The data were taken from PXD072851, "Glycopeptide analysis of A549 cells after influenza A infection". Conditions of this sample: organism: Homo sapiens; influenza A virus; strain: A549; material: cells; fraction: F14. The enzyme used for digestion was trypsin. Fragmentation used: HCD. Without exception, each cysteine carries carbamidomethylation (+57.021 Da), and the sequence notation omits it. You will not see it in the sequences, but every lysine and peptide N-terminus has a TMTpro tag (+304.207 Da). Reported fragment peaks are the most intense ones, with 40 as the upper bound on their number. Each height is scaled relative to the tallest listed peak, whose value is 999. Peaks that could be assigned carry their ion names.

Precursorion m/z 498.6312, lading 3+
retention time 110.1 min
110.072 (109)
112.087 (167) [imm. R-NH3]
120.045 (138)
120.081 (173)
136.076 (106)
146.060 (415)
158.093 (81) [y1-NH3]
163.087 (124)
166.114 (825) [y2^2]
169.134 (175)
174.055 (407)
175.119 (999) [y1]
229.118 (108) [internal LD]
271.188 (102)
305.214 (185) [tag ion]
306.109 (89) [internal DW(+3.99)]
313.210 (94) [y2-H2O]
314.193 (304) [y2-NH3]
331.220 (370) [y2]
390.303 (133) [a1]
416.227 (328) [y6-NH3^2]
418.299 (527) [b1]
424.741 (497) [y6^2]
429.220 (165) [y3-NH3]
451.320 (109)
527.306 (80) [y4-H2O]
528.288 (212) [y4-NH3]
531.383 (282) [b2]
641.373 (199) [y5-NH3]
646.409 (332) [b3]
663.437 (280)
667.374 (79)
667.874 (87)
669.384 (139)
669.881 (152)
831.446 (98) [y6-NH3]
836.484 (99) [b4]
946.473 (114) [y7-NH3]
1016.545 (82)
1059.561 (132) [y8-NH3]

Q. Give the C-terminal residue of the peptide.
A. It is arginine (R).

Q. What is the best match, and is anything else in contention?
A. LLDW(+3.99)LVDRR
Confidence: very likely, 90%
Also possible: none close